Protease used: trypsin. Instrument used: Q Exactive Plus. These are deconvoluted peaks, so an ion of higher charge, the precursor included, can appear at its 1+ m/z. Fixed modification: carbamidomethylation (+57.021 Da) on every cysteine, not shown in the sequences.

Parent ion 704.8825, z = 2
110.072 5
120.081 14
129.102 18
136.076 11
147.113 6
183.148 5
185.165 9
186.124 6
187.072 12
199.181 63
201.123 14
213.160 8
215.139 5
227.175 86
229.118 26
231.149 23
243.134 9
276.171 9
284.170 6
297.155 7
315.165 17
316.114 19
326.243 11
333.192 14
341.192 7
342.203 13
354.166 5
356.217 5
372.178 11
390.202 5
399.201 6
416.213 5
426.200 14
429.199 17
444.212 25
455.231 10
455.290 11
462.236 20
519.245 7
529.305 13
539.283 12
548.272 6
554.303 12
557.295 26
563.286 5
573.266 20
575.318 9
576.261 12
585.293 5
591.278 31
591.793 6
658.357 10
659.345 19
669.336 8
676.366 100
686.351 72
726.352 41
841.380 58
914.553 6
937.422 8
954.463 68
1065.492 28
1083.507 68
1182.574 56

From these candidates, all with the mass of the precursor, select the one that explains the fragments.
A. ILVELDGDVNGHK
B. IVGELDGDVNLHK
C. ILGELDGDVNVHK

Best fit: A
Compare the matched b and y ions: 15 for A, 3 for B and 6 for C.

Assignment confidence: probable
Identified fragments:
- 110.072: Imm-H
- 129.102: y1-H2O
- 147.113: y1
- 185.165: LV-CO internal
- 199.181: a2
- 201.123: VE-CO internal
- 213.160: LV internal
- 215.139: EL-CO internal
- 227.175: b2
- 229.118: VE internal
- 243.134: EL internal
- 284.170: y2
- 326.243: b3
- 341.192: y3
- 342.203: LVE internal
- 455.231: y4
- 455.290: b4
- 554.303: y5
- 591.793: y11++
- 669.336: y6
- 726.352: y7
- 841.380: y8
- 954.463: y9
- 1065.492: y10-H2O
- 1083.507: y10
- 1182.574: y11